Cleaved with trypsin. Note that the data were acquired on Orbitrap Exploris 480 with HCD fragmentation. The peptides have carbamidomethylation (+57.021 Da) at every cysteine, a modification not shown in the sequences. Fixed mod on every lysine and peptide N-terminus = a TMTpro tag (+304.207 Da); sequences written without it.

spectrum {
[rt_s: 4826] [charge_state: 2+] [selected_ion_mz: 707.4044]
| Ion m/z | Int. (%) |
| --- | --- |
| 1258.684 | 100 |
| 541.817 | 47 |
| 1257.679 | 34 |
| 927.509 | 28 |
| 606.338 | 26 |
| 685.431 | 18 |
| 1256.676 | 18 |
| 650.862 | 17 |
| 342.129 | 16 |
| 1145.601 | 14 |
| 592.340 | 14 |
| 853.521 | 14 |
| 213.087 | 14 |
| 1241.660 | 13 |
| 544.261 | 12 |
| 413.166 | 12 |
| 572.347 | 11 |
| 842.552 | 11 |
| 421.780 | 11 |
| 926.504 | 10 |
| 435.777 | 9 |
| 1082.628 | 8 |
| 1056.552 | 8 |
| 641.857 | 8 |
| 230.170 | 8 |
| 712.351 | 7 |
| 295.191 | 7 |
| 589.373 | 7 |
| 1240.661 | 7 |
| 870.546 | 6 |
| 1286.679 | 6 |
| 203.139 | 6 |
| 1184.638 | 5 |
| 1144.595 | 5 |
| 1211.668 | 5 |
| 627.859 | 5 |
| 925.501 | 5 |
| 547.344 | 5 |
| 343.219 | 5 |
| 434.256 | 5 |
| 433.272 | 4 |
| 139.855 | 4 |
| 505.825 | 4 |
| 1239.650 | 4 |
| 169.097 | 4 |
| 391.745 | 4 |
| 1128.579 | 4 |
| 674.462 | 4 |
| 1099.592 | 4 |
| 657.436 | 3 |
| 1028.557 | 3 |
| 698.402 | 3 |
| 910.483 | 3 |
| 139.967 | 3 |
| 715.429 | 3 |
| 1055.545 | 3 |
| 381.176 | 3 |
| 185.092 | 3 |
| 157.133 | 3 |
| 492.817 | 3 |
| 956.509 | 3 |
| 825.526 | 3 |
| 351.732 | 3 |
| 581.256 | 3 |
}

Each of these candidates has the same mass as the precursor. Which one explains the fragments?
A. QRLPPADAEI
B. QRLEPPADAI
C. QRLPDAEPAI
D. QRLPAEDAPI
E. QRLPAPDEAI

E - QRLPAPDEAI. Matched fragment ions of the b and y series: 6 for A, 7 for B, 7 for C, 7 for D and 12 for E.

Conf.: high
Peak annotations:
  541.82 b7^2+
  606.34 b8^2+
  685.43 b3-NH3
  342.13 int(PDE)
  853.52 b5-NH3
  544.26 y5
  413.17 int(APDE)
  572.35 b2-NH3
  842.55 a5
  435.78 b5^2+
  1082.63 b7
  641.86 b9^2+
  712.35 y7
  589.37 b2
  870.55 b5
  203.14 y2
  1211.67 b8
  433.27 b1
  674.46 a3
  698.40 precursor-H2O^2+
  381.18 int(PAPD)
  581.26 int(PAPDEA)